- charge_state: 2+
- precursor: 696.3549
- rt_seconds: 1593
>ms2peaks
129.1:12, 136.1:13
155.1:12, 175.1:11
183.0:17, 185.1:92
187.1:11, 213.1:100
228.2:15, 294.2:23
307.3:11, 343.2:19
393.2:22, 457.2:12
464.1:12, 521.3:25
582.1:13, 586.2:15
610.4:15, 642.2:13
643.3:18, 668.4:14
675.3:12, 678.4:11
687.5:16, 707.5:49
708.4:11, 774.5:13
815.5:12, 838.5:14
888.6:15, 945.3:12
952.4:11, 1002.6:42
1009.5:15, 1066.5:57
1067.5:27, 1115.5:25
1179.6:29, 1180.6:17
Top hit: VLLGGNMGEGAVM[+15.9949]K
Estimated probability: 99%
Also possible: -
Modified residues: oxidation on M13; Elemental formula: C58H102N16O19S2; Matched intensity: 60%; Bond coverage: 9 of 13; Organism: Nitratidesulfovibrio vulgaris; Precursor neutral mass: 1390.695 Da; Residues the ladder does not order: V1-L2, G8-E9, G10-A11, M13-K14
Marked peaks:
213.1 b2
185.1 a2
1066.5 y11
707.5 y7
1179.6 y12
1067.5 y11 13C
521.3 y5
294.2 y2
393.2 y3
1180.6 y12 13C
687.5 precursor-H2O^2
1009.5 y10
668.4 b7-NH3
838.5 y8
129.1 y1-H2O
952.4 y9
708.4 y7 13C

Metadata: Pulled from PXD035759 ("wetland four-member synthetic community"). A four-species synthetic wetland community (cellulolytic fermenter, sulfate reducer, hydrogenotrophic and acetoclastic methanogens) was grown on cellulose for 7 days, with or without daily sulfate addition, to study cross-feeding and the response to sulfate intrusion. The sample: organism: Ruminiclostridium cellulolyticum + Desulfovibrio vulgaris + Methanospirillum hungatei + Methanosaeta concilii; strain: H10 + Hildenborough + JF-1 + GP6; material: cells (quad-culture cell pellet); medium: modified VM medium with 10 g/L cellulose. Digestion: trypsin. For these measurements the instrument was LTQ Orbitrap Elite and fragmentation was done by HCD. Fragment masses are of low resolution, good to about 0.5 m/z.